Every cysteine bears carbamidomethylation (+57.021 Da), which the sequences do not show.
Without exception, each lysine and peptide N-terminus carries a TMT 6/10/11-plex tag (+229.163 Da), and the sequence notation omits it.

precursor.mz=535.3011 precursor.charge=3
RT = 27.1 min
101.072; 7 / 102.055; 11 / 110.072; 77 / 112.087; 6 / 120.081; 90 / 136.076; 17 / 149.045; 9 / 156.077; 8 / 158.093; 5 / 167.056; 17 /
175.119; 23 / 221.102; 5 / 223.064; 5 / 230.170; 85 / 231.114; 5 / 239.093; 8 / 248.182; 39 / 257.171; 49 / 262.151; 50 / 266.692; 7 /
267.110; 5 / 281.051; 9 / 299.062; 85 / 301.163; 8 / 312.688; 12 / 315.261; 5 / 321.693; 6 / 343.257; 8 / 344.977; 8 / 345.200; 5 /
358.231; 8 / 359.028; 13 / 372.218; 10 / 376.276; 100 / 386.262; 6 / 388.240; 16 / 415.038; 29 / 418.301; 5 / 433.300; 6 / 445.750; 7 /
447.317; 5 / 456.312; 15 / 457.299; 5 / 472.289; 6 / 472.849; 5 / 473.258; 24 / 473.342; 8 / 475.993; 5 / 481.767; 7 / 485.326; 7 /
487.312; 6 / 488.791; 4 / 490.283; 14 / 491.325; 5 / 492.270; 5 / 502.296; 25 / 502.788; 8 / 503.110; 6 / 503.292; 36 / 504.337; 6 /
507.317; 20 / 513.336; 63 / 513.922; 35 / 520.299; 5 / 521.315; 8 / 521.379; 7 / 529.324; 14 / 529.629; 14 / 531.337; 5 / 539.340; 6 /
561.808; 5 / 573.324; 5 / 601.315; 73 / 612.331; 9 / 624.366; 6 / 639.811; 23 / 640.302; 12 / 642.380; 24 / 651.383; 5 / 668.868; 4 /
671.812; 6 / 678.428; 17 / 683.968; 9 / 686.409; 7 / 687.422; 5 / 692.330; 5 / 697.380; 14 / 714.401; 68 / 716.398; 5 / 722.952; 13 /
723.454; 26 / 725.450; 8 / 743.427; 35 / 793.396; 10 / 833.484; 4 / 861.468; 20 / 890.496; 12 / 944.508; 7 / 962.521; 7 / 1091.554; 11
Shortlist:
- QDQLFTEHK [99%]
Formula: C66[13C]8H116N16[15N]2O21; Error: +2.7 ppm; Intensity explained: 52%; Bond coverage: 8 of 8; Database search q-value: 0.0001; Organism: Rattus norvegicus; Measured neutral mass: 1602.881 Da
Peak identities: Q immonium (101.072), E immonium (102.055), H immonium (110.072), F immonium (120.081), cleaved tag (230.170), y2++ (257.171), int(EH) (267.110), y3-H2O++ (312.688), y3++ (321.693), b1 (358.231), y4++ (372.218), y1 (376.276), y5++ (445.750), b2 (473.258), y6++ (502.296), y2 (513.336), precursor-NH3+++ (529.629), a3 (573.324), b3 (601.315), y3-H2O (624.366), y3 (642.380), a4 (686.409), b4-NH3 (697.380), b4 (714.401), y4 (743.427), b5 (861.468), y5 (890.496), b6-H2O (944.508), b6 (962.521), b7 (1091.554)

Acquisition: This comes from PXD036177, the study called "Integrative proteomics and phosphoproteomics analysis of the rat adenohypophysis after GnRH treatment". The sample derives from Rattus norvegicus. Sample conditions: material: adenohypophysis; multiplexed conditions: negative control and GnRH (gonadorelin) treated. Proteolysis was carried out with trypsin. Precursors were fragmented using HCD; instrument: Q Exactive HF.